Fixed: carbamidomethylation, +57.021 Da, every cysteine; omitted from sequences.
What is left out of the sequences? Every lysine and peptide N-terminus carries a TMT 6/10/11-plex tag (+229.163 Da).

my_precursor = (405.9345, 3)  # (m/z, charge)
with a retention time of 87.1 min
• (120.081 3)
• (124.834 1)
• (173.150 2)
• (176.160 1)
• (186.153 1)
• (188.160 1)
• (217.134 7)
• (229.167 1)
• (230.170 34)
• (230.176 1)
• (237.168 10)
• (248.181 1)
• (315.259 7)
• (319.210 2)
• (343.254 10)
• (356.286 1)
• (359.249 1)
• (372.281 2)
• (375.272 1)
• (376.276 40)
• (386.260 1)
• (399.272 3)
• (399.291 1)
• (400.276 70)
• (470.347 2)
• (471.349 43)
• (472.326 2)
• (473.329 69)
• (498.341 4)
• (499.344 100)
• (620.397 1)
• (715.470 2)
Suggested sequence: IGVPFPK - firm, 99%
Elemental formula: C54[13C]8H100N10[15N]2O12 | Calculated mass: 1214.7793 Da | Precursor mass error: +2.0 ppm | Matched intensity: 92% | Observed mass: 1214.782 Da | Stretches of unproven order: none
Explained peaks: y1 376.276 | y2 473.329 | y2 2+ 237.168 | y3 620.397 | b1 343.254 | b2 400.276 | b3 499.344 | y1-NH3 359.249 | a1 315.259 | a2 372.281 | a3 471.349 | Imm-F 120.081 | whole tag 230.170

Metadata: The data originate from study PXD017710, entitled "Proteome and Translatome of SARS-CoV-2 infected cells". Sample: Homo sapiens. Sample conditions: run type: fraction series; material: cells; fraction: 8. Peptides were generated by digestion with trypsin. The fragmentation method was HCD, and the measurements were made on Q Exactive HF.